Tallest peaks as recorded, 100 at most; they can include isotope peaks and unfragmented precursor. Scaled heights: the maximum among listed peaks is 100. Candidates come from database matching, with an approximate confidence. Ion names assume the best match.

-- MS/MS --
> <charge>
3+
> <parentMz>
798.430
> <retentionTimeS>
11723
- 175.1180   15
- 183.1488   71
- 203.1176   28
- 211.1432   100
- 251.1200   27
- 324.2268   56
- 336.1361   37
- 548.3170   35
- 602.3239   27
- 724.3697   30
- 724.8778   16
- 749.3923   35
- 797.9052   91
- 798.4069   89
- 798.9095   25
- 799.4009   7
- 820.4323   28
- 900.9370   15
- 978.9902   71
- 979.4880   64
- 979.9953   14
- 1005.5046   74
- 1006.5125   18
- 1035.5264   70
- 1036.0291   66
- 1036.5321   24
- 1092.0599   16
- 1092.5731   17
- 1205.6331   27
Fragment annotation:
175.1180	y1
183.1488	a2
211.1432	b2
324.2268	b3
602.3239	y6
749.3923	y7
820.4323	y8
900.9370	y17^2+
978.9902	y19^2+
979.4880	y19^2+ isotope
979.9953	y19^2+ 2nd isotope
1005.5046	y10
1006.5125	y10 isotope
1035.5264	y20^2+
1036.0291	y20^2+ isotope
1036.5321	y20^2+ 2nd isotope
1092.0599	y21^2+
1205.6331	y12
Candidate: LPILGVC(cam)LGHQSIGQAFGGDVVR, good
Bond coverage: 10 of 22; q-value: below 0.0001

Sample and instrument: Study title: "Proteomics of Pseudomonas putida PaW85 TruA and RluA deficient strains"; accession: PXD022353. Sample organism: Pseudomonas putida KT2440. Conditions of this sample: strain: PaW85 (KT2440 isogenic); material: whole cells; genotype: rluA deletion; medium: M9 glucose + casamino acids; time: mid-log phase. The peptides result from digestion with trypsin. Analysis was carried out on LTQ Orbitrap XL.